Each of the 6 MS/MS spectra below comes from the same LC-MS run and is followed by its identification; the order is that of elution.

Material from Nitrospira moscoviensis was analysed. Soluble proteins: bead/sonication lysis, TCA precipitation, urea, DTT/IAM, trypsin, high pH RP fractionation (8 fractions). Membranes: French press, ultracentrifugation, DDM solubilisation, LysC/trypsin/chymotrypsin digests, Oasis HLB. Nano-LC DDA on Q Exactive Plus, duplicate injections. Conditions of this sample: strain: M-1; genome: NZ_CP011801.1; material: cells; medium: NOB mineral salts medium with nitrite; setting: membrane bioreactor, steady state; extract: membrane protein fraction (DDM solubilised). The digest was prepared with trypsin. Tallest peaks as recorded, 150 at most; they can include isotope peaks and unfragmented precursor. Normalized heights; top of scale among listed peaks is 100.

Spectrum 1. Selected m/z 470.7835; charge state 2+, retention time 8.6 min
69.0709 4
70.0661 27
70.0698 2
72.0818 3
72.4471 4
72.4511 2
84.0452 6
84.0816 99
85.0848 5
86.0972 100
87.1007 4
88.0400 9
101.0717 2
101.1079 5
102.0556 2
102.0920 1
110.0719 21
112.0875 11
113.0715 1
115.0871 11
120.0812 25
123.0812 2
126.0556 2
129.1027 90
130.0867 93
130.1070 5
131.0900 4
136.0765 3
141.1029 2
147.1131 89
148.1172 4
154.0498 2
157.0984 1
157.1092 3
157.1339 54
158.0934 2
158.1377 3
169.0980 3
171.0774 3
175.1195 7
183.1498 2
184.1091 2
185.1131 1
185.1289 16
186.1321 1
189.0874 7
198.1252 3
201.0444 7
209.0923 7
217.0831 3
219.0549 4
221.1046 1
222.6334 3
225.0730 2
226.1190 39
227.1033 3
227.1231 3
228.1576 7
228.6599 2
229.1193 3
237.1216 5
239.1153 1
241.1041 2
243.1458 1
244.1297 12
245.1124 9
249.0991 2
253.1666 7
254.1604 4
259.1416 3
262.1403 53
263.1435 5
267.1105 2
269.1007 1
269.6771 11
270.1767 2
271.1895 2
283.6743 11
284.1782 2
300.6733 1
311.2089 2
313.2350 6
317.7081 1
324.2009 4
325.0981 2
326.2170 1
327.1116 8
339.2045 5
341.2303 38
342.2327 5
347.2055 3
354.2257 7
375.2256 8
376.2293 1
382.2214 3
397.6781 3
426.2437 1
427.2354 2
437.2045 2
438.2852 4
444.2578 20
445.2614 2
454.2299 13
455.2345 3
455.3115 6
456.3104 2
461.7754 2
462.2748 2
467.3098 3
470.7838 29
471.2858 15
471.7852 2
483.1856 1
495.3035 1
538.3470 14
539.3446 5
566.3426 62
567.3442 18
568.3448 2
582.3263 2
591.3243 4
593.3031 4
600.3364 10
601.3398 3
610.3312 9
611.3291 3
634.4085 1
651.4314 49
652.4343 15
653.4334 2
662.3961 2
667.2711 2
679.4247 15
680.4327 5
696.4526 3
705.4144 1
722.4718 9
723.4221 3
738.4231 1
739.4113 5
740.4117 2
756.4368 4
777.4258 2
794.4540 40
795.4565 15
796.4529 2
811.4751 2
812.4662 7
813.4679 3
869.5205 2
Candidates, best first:
* ALRPQIDK | 99%
Mods: none
Formula: C41H73N13O12
Calculated monoisotopic mass: 939.5502 Da
Species: Nitrospira moscoviensis
Fragment assignments: P immonium (70.0661) | Q-NH3 immonium (84.0452) | K-NH3 immonium (84.0816) | K-NH3 immonium M+1 (85.0848) | L/I immonium (86.0972) | L/I immonium M+1 (87.1007) | D immonium (88.0400) | Q immonium (101.0717) | K immonium (101.1079) | R-NH3 immonium (112.0875) | y1-H2O (129.1027) | y1-NH3 (130.0867) | y1-H2O M+1 (130.1070) | y1-NH3 M+1 (131.0900) | y1 (147.1131) | y1 M+1 (148.1172) | a2 (157.1339) | a2 M+1 (158.1377) | b2 (185.1289) | b2 M+1 (186.1321) | int PQ-CO (198.1252) | int PQ (226.1190) | int PQ M+1 (227.1231) | int ID (229.1193) | y2-H2O (244.1297) | y2-NH3 (245.1124) | int RP (254.1604) | y2 (262.1403) | y2 M+1 (263.1435) | b5 2+ (283.6743) | b5 2+ M+1 (284.1782) | y5 2+ (300.6733) | a3 (313.2350) | b3-NH3 (324.2009) | int PQI (339.2045) | b3 (341.2303) | b3 M+1 (342.2327) | y3 (375.2256) | y3 M+1 (376.2293) | int RPQ (382.2214) | b4 (438.2852) | int PQID (454.2299) | int PQID M+1 (455.2345) | p-H2O 2+ (461.7754) | p-H2O 2+ M+1 (462.2748) | p 2+ (470.7838) | p 2+ M+1 (471.2858) | p 2+ M+2 (471.7852) | int LRPQ (495.3035) | a5 (538.3470) | b5 (566.3426) | b5 M+1 (567.3442) | b5 M+2 (568.3448) | y5-H2O (582.3263) | y5 (600.3364) | y5 M+1 (601.3398) | a6 (651.4314) | a6 M+1 (652.4343) | a6 M+2 (653.4334) | b6-NH3 (662.3961) | b6 (679.4247) | b6 M+1 (680.4327) | y6-H2O (738.4231) | y6-NH3 (739.4113) | y6-NH3 M+1 (740.4117) | y6 (756.4368) | b7-NH3 (777.4258) | b7 (794.4540) | b7 M+1 (795.4565) | b7 M+2 (796.4529) | y7 (869.5205)
Likely also present: SEEHTTHFPATR, 3+, precursor 471.56. Ions: y1 (175.1195) | b2 (217.0831) | y3 (347.2055) | y4 (444.2578) | b4 (483.1856) | y5 (591.3243)

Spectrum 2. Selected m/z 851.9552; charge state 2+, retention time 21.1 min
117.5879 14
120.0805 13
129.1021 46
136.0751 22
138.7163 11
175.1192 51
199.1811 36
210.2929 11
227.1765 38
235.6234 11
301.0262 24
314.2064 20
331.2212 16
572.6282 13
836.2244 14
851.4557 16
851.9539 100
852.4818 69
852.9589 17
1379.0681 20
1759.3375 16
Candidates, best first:
* ILSVSAEETAEIERR | 90%
Mods: none
Formula: C71H123N21O27
Calculated monoisotopic mass: 1701.8897 Da
Species: Nitrospira moscoviensis
Fragment assignments: y1 (175.1192) | a2 (199.1811) | b2 (227.1765) | b3 (314.2064) | y2 (331.2212) | p 2+ (851.9539)

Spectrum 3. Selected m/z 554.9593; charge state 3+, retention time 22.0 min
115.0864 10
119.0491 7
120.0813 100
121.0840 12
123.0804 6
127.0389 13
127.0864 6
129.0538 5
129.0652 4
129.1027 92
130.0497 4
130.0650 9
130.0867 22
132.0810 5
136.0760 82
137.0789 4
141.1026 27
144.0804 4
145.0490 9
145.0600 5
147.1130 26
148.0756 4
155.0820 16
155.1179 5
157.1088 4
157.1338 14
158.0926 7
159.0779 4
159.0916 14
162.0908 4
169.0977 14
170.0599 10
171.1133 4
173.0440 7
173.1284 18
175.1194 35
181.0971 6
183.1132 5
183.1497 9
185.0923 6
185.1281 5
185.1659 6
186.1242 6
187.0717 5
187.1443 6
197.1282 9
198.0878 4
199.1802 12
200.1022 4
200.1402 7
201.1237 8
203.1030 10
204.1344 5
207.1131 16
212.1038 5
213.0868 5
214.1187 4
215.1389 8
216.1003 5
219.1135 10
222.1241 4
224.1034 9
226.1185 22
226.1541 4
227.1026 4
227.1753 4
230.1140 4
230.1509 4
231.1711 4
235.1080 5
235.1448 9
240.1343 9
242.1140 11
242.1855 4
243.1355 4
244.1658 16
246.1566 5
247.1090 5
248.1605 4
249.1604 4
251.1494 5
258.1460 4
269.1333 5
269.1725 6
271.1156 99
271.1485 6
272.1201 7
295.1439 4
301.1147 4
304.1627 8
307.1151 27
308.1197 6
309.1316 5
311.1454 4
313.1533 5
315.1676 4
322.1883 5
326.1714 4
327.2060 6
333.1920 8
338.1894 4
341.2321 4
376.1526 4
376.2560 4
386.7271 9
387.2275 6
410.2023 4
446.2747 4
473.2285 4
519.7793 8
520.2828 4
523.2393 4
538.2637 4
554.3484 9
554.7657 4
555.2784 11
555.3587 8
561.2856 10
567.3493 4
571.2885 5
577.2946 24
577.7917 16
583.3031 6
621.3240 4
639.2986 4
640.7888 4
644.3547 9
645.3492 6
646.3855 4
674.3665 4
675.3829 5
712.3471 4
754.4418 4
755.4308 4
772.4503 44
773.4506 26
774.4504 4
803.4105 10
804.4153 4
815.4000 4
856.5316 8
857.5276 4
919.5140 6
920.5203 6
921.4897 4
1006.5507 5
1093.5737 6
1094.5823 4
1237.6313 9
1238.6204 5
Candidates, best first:
* APGSIGSSSFPSRVWK | 99%
Mods: none
Formula: C75H115N21O22
Calculated monoisotopic mass: 1661.8526 Da
Species: Nitrospira moscoviensis
Fragment assignments: F immonium (120.0813) | F immonium M+1 (121.0840) | y1-H2O (129.1027) | y1-NH3 (130.0867) | a2 (141.1026) | y1 (147.1130) | W immonium (159.0916) | b2 (169.0977) | int PGS-H2O (224.1034) | b3 (226.1185) | int GSI-H2O (240.1343) | int PGS (242.1140) | int GSI (258.1460) | b4-H2O (295.1439) | b4 (313.1533) | int GSIG (315.1676) | y2 (333.1920) | y6 2+ (386.7271) | y6 2+ M+1 (387.2275) | y5 (675.3829) | y6-H2O (754.4418) | y6-NH3 (755.4308) | y6 (772.4503) | y6 M+1 (773.4506) | y6 M+2 (774.4504) | y7 (919.5140) | y7 M+1 (920.5203) | y8 (1006.5507) | y9 (1093.5737) | y9 M+1 (1094.5823) | y11 (1237.6313)

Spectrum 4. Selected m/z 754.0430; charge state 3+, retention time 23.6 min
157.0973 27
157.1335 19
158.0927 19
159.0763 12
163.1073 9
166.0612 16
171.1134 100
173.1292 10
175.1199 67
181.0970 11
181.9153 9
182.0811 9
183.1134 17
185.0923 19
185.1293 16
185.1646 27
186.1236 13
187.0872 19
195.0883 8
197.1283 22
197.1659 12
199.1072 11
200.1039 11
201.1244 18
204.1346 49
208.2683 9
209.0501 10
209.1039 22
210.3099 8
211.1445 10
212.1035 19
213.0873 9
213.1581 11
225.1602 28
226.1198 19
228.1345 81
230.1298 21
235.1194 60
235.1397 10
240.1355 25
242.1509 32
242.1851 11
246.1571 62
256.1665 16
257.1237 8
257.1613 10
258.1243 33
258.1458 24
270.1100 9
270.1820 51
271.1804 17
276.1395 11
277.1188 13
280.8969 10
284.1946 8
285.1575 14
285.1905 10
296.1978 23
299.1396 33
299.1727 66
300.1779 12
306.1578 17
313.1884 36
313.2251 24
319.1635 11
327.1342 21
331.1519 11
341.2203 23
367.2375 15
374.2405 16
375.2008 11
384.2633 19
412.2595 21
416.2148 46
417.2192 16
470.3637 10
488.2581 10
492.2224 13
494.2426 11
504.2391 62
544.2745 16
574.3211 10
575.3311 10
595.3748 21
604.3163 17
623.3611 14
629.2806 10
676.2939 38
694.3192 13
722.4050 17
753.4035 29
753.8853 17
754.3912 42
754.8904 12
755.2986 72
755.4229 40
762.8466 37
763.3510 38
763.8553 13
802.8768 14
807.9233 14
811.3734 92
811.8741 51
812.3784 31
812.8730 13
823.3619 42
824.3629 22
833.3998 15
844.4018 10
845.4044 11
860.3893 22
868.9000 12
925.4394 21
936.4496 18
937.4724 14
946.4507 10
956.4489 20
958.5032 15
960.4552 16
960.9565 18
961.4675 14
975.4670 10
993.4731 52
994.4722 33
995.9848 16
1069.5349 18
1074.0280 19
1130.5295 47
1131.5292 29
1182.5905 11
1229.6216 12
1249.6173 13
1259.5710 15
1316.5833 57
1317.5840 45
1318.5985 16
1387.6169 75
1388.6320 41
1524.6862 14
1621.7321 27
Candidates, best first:
* IGVAALNPHAGEHGLFGDEEAR | 99%
Mods: none
Formula: C98H150N30O32
Calculated monoisotopic mass: 2259.1032 Da
Species: Nitrospira moscoviensis
Fragment assignments: y1-NH3 (158.0927) | b2 (171.1134) | y1 (175.1199) | int GVA (228.1345) | int VAA (242.1509) | a3 (242.1851) | y2 (246.1571) | int AAL (256.1665) | b3 (270.1820) | int ALN (299.1727) | int ALN M+1 (300.1779) | int PHA (306.1578) | a4 (313.2251) | b4 (341.2203) | y3 (375.2008) | a5 (384.2633) | b5 (412.2595) | int PHAGE (492.2224) | y4 (504.2391) | int PHAGEH (629.2806) | y6 (676.2939) | y13 2+ (694.3192) | y14 2+ (762.8466) | y14 2+ M+1 (763.3510) | y14 2+ M+2 (763.8553) | y15 2+ (811.3734) | y15 2+ M+1 (811.8741) | y15 2+ M+2 (812.3784) | y15 2+ M+3 (812.8730) | y7 (823.3619) | y7 M+1 (824.3629) | y8 (936.4496) | y18 2+ (960.4552) | y18 2+ M+1 (960.9565) | y9-H2O (975.4670) | y9 (993.4731) | y9 M+1 (994.4722) | y19 2+ (995.9848) | y21 2+ (1074.0280) | y10 (1130.5295) | y10 M+1 (1131.5292) | y11 (1259.5710) | y12 (1316.5833) | y12 M+1 (1317.5840) | y12 M+2 (1318.5985) | y13 (1387.6169) | y13 M+1 (1388.6320) | y14 (1524.6862) | y15 (1621.7321)

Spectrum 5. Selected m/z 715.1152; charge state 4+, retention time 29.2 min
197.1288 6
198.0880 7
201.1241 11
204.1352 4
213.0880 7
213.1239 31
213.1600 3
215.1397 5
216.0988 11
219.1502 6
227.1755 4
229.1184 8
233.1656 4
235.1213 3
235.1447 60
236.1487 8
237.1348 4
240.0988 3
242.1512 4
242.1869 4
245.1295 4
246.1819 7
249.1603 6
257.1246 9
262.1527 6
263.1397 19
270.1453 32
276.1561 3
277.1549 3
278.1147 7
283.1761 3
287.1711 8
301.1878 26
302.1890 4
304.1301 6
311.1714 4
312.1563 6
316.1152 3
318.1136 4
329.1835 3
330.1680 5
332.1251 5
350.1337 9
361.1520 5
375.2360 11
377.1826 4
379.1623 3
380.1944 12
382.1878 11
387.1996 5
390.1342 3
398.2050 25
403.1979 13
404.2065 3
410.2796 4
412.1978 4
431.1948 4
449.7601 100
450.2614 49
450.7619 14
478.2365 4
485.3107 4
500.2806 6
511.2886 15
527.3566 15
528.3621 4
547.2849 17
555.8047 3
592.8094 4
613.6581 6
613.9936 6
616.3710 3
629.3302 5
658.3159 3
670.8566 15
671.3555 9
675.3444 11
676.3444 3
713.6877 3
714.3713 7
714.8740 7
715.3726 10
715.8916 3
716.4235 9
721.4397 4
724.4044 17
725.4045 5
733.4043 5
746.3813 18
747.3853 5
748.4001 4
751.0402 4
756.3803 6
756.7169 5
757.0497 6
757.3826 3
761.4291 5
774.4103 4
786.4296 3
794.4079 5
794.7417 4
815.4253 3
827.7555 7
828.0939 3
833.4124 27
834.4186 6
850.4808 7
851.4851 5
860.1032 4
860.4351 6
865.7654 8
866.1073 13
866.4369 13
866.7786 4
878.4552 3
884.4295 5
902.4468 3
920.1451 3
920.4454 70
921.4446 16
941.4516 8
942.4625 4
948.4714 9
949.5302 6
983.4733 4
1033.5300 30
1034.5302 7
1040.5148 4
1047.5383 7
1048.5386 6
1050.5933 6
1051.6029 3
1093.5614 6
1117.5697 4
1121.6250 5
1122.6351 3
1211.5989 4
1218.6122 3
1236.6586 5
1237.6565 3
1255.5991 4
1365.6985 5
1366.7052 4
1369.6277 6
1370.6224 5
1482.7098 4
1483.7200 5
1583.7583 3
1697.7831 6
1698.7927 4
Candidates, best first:
* VYNTIQQGDLRNDVMPDLRELPDR | 90%
Mods: none
Formula: C121H197N37O41S
Calculated monoisotopic mass: 2856.4188 Da
Species: Nitrospira moscoviensis
Fragment assignments: a2 (235.1447) | a2 M+1 (236.1487) | b2-H2O (245.1295) | b2 (263.1397) | int NTI-H2O (311.1714) | int NTI (329.1835) | int YNT-H2O (361.1520) | b3 (377.1826) | int YNT (379.1623) | y3 (387.1996) | y7 2+ (449.7601) | y7 2+ M+1 (450.2614) | y7 2+ M+2 (450.7619) | b4 (478.2365) | y4 (500.2806) | y9-NH3 2+ (547.2849) | y9 2+ (555.8047) | y15 3+ (613.6581) | y15 3+ M+1 (613.9936) | y5 (629.3302) | y11 2+ (670.8566) | y11 2+ M+1 (671.3555) | int PDLREL (724.4044) | int PDLREL M+1 (725.4045) | y19 3+ (756.3803) | y19 3+ M+1 (756.7169) | y19 3+ M+2 (757.0497) | y19 3+ M+3 (757.3826) | y21 3+ (827.7555) | y21 3+ M+1 (828.0939) | y22 3+ (865.7654) | y22 3+ M+1 (866.1073) | y22 3+ M+2 (866.4369) | y22 3+ M+3 (866.7786) | y9-NH3 (1093.5614)

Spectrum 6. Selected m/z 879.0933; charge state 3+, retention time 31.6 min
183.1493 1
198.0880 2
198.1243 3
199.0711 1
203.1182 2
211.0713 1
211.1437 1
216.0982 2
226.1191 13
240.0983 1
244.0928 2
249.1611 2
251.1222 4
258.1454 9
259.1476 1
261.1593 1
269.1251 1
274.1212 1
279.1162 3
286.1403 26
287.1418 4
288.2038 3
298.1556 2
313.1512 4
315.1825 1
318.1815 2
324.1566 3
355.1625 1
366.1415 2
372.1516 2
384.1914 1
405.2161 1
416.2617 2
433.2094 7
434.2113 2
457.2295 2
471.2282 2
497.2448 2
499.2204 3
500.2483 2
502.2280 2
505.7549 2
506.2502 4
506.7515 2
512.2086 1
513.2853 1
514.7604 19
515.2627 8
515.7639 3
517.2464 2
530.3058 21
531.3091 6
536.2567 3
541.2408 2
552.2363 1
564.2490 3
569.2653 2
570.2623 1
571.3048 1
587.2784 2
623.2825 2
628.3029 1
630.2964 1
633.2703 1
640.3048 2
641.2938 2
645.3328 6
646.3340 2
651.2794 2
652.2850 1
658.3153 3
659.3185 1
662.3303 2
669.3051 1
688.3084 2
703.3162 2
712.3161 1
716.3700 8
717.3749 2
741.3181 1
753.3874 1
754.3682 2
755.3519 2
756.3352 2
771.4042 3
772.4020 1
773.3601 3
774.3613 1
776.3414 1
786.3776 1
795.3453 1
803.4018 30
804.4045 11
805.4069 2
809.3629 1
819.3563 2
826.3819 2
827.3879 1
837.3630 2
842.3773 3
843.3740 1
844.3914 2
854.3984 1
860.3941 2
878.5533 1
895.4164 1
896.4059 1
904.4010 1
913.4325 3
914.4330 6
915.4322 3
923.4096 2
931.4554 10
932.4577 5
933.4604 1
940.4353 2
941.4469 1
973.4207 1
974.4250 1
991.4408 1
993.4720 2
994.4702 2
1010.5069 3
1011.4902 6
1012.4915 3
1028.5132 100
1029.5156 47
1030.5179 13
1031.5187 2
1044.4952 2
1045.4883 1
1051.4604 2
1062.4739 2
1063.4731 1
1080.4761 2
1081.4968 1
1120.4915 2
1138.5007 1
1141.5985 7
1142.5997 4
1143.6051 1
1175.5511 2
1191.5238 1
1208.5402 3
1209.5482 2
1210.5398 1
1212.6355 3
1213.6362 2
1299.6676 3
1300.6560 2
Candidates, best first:
* DGIFMSWKDQQSALPQSADNQLR | 99%
Mods: none
Formula: C113H175N33O38S
Calculated monoisotopic mass: 2634.2496 Da
Species: Nitrospira moscoviensis
Fragment assignments: int LP-CO (183.1493) | int QS-H2O (198.0880) | int PQ-CO (198.1243) | int LP (211.1437) | int QS (216.0982) | int PQ (226.1191) | int DQ (244.0928) | int FM-CO (251.1222) | a3 (258.1454) | a3 M+1 (259.1476) | int IF (261.1593) | int SW (274.1212) | int FM (279.1162) | b3 (286.1403) | b3 M+1 (287.1418) | y2 (288.2038) | int PQS (313.1512) | int WK (315.1825) | int GIF (318.1815) | int DQQ (372.1516) | int PQSA (384.1914) | a4 (405.2161) | y3 (416.2617) | b4 (433.2094) | b4 M+1 (434.2113) | y8-H2O 2+ (457.2295) | int KDQQ (500.2483) | y9-H2O 2+ (505.7549) | y9-NH3 2+ (506.2502) | y9-NH3 2+ M+1 (506.7515) | y9 2+ (514.7604) | y9 2+ M+1 (515.2627) | y9 2+ M+2 (515.7639) | y4 (530.3058) | y4 M+1 (531.3091) | a5 (536.2567) | b5 (564.2490) | y10 2+ (571.3048) | a6 (623.2825) | y5-NH3 (628.3029) | b6-H2O (633.2703) | y5 (645.3328) | y5 M+1 (646.3340) | b6 (651.2794) | b6 M+1 (652.2850) | b12-H2O 2+ (703.3162) | b12 2+ (712.3161) | y6 (716.3700) | y6 M+1 (717.3749) | y7-NH3 (786.3776) | y7 (803.4018) | y7 M+1 (804.4045) | y7 M+2 (805.4069) | a7 (809.3629) | b7-H2O (819.3563) | b7 (837.3630) | b15-NH3 2+ (844.3914) | y8-NH3 (914.4330) | y8-NH3 M+1 (915.4322) | y8 (931.4554) | y8 M+1 (932.4577) | y8 M+2 (933.4604) | y9-H2O (1010.5069) | y9-NH3 (1011.4902) | y9-NH3 M+1 (1012.4915) | y9 (1028.5132) | y9 M+1 (1029.5156) | y9 M+2 (1030.5179) | y9 M+3 (1031.5187) | b9-H2O (1062.4739) | b9-H2O M+1 (1063.4731) | b9 (1080.4761) | y10 (1141.5985) | y10 M+1 (1142.5997) | y10 M+2 (1143.6051) | b10-NH3 (1191.5238) | b10 (1208.5402) | b10 M+1 (1209.5482) | y11 (1212.6355) | y11 M+1 (1213.6362) | y12 (1299.6676)